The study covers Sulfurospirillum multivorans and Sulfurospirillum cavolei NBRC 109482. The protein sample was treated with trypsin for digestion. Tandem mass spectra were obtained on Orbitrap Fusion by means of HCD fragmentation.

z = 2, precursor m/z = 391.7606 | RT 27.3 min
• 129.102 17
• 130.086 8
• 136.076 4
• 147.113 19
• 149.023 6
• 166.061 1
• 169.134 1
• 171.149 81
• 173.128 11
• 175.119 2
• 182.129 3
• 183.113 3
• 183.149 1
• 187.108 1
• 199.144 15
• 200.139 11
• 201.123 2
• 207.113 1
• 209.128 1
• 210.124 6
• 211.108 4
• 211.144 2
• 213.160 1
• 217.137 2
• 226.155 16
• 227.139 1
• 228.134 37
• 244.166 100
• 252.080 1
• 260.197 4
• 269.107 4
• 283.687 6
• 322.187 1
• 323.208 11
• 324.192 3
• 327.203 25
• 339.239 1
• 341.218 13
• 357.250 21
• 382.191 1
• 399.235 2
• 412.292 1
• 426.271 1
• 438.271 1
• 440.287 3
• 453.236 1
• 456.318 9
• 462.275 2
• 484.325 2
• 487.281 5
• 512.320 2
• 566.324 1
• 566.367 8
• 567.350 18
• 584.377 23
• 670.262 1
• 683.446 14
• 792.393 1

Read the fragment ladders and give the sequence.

For the precursor at m/z 391.7606 in charge state 2+, the neutral mass is 781.507 Da.

y series, C-terminal end first, starting from the mass of water plus a proton (19.018):
y1 147.113: +128.095 = K
y2 244.166: +97.053 = P
y3 357.250: +113.084 = L/I
y4 456.318: +99.068 = V
y5 584.377: +128.059 = Q
y6 683.446: +99.069 = V
Remainder from the last y ion to MH+: 99.07 = V

b series, read from the N-terminus, beginning at a proton (1.007):
b2 199.144: +198.137 = maybe V + V
b3 327.203: +128.059 = Q
b4 426.271: +99.068 = V
What remains between the final b ion and the whole peptide (MH+, less water)? 338.23 = a gap of unknown composition

The peptide that matches is VVQVLPK, with a calculated mass of 781.506 Da. Telling L from I takes more than these masses.

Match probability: 0.99
Peak identities:
- y1-H2O, 129.102
- y1-NH3, 130.086
- y1, 147.113
- a2, 171.149
- int. LP-CO, 183.149
- b2, 199.144
- int. VQ-CO, 200.139
- int. LP, 211.144
- int. VL, 213.160
- y2-H2O, 226.155
- y2-NH3, 227.139
- int. VQ, 228.134
- y2, 244.166
- b3, 327.203
- y3-H2O, 339.239
- int. QVL, 341.218
- y3, 357.250
- b4, 426.271
- int. QVLP, 438.271
- int. VQVL, 440.287
- y4, 456.318
- y5-NH3, 567.350
- y5, 584.377
- y6, 683.446